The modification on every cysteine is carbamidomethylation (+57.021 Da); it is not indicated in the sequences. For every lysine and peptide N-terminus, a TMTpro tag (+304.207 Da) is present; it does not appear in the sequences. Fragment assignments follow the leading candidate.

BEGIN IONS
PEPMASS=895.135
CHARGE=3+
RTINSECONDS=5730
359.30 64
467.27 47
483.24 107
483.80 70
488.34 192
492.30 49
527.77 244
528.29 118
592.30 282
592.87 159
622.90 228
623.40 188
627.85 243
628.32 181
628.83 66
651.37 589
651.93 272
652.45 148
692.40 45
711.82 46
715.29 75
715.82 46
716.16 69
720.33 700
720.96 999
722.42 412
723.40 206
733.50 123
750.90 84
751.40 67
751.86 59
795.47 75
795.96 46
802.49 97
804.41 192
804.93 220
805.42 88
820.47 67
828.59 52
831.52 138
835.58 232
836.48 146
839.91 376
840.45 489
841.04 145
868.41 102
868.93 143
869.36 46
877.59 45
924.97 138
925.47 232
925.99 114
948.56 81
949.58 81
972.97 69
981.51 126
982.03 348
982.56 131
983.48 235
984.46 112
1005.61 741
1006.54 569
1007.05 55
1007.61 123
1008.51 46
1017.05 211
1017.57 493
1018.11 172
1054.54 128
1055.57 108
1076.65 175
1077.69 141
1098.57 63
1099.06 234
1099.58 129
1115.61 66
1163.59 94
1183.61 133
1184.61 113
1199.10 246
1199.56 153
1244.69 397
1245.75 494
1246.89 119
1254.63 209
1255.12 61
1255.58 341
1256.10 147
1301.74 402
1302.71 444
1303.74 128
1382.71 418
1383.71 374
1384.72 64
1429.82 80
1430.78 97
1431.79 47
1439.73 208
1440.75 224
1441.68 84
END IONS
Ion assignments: 359.30: y3+, 488.34: y4+, 492.30: b6++, 622.90: y12++, 651.37: y5+, 720.33: b11++, 722.42: y6+, 723.40: y6+ isotope, 733.50: b4+, 750.90: y15++, 795.47: b13-H2O++, 802.49: b5-H2O+, 804.41: b13++, 820.47: b5+, 835.58: y7+, 836.48: y7+ isotope, 839.91: b14++, 868.41: b15++, 924.97: b16++, 948.56: y8+, 981.51: b17++, 983.48: b6+, 984.46: b6+ isotope, 1005.61: y9+, 1006.54: y9+ isotope, 1017.05: b18++, 1054.54: b7+, 1055.57: b7+ isotope, 1076.65: y10+, 1077.69: y10+ isotope, 1099.06: b19++, 1183.61: b8+, 1184.61: b8+ isotope, 1199.10: b21++, 1244.69: y12+, 1254.63: b9+, 1255.58: b22++, 1301.74: y13+, 1382.71: b10+, 1383.71: b10+ isotope, 1429.82: y14+, 1439.73: b11+, 1440.75: b11+ isotope
Possible identities:
1. ADLESYAEAQGPAAGLLAYEALR, 0.99
Matched intensity: 53%; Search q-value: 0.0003; Protein: Folate-dependent protein for Fe/S cluster synthesis/repair in oxidative stress (KY5_3783c, A0A291QAS6); Residues: 169-191; Protein's organism: Streptomyces formicae; Order taken from the database: A1-E4, P12-A13

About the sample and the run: Sample origin: Streptomyces formicae. Recorded for this sample: material: whole-cell biomass; medium: SFM agar; time: 5 days growth. Digest: trypsin. The measurements used Orbitrap Eclipse as the mass spectrometer and CID for fragmentation. Low-resolution MS/MS; allow 0.5 m/z on fragment masses.